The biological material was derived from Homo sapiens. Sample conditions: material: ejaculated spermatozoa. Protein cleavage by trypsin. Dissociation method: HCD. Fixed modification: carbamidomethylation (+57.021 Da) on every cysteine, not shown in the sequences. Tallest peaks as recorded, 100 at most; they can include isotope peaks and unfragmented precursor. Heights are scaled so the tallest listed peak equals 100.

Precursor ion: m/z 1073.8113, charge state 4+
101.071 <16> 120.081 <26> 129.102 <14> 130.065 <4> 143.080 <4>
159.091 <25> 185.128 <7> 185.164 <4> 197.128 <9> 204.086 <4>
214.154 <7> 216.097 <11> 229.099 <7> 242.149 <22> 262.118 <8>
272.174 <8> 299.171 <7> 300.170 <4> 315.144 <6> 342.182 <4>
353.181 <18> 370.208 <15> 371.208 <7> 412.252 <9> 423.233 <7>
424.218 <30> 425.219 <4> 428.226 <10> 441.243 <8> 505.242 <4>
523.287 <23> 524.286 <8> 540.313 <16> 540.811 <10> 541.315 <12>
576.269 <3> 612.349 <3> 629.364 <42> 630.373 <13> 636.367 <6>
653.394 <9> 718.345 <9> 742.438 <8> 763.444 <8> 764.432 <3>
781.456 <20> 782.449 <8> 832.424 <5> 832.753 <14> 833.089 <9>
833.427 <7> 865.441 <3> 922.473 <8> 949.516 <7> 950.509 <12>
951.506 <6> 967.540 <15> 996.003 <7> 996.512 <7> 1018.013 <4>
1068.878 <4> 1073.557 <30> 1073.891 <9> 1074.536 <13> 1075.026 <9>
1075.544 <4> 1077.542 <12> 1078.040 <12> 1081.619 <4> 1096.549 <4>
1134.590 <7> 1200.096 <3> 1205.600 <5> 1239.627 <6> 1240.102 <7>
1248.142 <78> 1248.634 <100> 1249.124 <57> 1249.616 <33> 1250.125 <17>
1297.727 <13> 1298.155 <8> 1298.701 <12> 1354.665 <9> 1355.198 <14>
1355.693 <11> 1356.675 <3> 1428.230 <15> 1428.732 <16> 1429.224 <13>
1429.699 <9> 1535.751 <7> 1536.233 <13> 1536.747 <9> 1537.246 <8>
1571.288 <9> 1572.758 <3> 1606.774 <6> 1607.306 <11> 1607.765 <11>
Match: QLQAVLQWIAASQFNVPMLYFMGDKDGQLEKLPQVSAK 0.99
Modified residues: none; Molecular formula: C196H307N49O55S2; Monoisotopic mass: 4291.2174 Da; Precursor mass error: -0.3 ppm; Intensity explained: 78%; Protein match: A-kinase anchor protein 4 (AKAP4, Q5JQC9); Position in protein: 773-810; Neutral mass: 4291.216 Da
Marked peaks:
* 1248.634 = y22^2+ isotope
* 1248.142 = y22^2+
* 1249.124 = y22^2+ 2nd isotope
* 629.364 = y6
* 1249.616 = y22^2+ 3rd isotope
* 424.218 = b4-17
* 120.081 = imm(F)
* 159.091 = imm(W)
* 523.287 = b5-17
* 242.149 = b2
* 781.456 = b7
* 353.181 = b3-17
* 540.313 = b5
* 1428.732 = y25^2+ isotope
* 101.071 = a1
* 967.540 = b8
* 370.208 = b3
* 1428.230 = y25^2+
* 832.753 = y22^3+ isotope
* 129.102 = y1-18
* 630.373 = y6 isotope
* 1429.224 = y25^2+ 2nd isotope
* 1297.727 = y12
* 950.509 = b8-17
* 1078.040 = y19^2+ isotope
* 541.315 = b5 isotope
* 1077.542 = y19^2+
* 216.097 = int(SQ)
* 428.226 = int(LQW)
* 833.089 = y22^3+ 2nd isotope
* 653.394 = b6
* 1354.665 = y24^2+
* 1571.288 = y28^2+
* 197.128 = int(VP)
* 412.252 = int(LQAV)
* 742.438 = y7
* 441.243 = b4
* 763.444 = b7-18
* 922.473 = y17^2+
* 262.118 = int(FN)
* 524.286 = b5-17 isotope
* 272.174 = int(WI-28)
* 996.512 = y18^2+ isotope
* 229.099 = int(PM)
* 299.171 = int(QAV)
* 1535.751 = y27^2+
* 371.208 = int(WIA)
* 833.427 = y22^3+ 3rd isotope
* 214.154 = a2
* 996.003 = y18^2+
* 423.233 = b4-18
* 185.128 = int(IA)
* 949.516 = b8-18
* 636.367 = b6-17
* 951.506 = b8-17 isotope
* 1239.627 = y22-17^2+
* 315.144 = int(QW)
* 1606.774 = y29^2+
* 832.424 = y22^3+
* 342.182 = int(PML)
* 505.242 = int(PMLY)
* 143.080 = int(AA)
* 425.219 = b4-17 isotope
* 300.170 = int(WI)
* 612.349 = y11-17^2+
* 764.432 = b7-17
* 865.441 = y23^3+